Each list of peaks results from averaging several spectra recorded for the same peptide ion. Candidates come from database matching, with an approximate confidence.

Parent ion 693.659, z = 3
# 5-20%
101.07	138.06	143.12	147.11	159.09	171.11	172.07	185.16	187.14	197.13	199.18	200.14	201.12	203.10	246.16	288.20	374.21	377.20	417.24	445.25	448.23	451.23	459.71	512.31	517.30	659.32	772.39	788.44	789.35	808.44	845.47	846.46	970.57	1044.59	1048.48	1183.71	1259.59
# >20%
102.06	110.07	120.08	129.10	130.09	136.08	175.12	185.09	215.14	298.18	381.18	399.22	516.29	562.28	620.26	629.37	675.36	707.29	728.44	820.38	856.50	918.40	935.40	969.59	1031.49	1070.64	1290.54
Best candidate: EALHPEIDGC(+39.99)EGILNAMAR
Confidence: firm
Backbone bonds with an ion: 9 of 18
Organism: Escherichia coli
Order not shown by the fragments: E1-H4, P5-E11
Fragment assignments:
- a1, 102.06
- imm(H), 110.07
- y1, 175.12
- y2, 246.16
- y3, 377.20
- y4, 448.23
- b4, 451.23
- y5, 562.28
- b6-H2O, 659.32
- y6, 675.36
- b7-H2O, 772.39
- y7, 788.44
- y8, 845.47
- y8 isotope, 846.46

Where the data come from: The biological material was derived from Escherichia coli. Dissociation method: HCD.